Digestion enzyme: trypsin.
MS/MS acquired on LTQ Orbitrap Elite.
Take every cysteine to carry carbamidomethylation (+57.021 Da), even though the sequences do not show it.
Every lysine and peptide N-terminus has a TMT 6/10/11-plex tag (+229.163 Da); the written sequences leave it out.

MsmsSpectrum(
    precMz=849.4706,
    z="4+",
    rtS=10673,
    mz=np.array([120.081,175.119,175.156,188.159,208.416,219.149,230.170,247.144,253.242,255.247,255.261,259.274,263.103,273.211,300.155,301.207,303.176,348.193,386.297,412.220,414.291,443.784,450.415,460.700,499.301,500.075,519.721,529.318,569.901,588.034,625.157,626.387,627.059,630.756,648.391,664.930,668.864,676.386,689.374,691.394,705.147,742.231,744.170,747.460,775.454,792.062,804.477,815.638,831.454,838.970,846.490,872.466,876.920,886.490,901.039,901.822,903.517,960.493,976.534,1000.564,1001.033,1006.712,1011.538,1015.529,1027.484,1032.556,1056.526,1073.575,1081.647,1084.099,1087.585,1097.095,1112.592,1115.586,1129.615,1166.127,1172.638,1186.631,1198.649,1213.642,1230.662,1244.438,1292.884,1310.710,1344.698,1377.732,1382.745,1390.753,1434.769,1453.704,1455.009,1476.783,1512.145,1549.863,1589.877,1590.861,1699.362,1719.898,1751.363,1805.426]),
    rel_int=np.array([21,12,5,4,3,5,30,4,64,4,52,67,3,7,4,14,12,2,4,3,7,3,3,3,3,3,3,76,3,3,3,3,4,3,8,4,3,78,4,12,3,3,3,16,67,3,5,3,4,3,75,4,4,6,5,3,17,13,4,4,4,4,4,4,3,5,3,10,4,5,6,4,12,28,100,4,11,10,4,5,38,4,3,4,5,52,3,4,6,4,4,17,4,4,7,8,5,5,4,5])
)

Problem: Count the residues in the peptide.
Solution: Residues: 25.

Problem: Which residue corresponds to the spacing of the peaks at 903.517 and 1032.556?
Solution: Peak-to-peak difference 129.039; matches glutamate (E), residue mass 129.043.

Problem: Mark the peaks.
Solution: immonium F (120.081), y1 (175.119), int(FV-CO) (219.149), intact tag (230.170), int(FV) (247.144), int(DF) (263.103), a1 (273.211), b1 (301.207), y2 (303.176), int(VFT) (348.193), a2 (386.297), b2 (414.291), b3 (529.318), a4 (648.391), b4 (676.386), y10^2 (689.374), int(GKFE) (691.394), a5 (747.460), b5 (775.454), int(PGN[+0.9840]GKF) (831.454), b12^2 (838.970), b6 (846.490), y6-NH3 (886.490), y6 (903.517), b8 (1000.564), y7-NH3 (1015.529), y7 (1032.556), y8-NH3 (1112.592), b9 (1115.586), y8 (1129.615), y9-NH3 (1213.642), y9 (1230.662), y20^2 (1310.710), y10 (1377.732), y12 (1589.877)

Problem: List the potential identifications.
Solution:
1) ALDFVAPGN[+0.9840]GKFELVFTPEGGKEQR | very high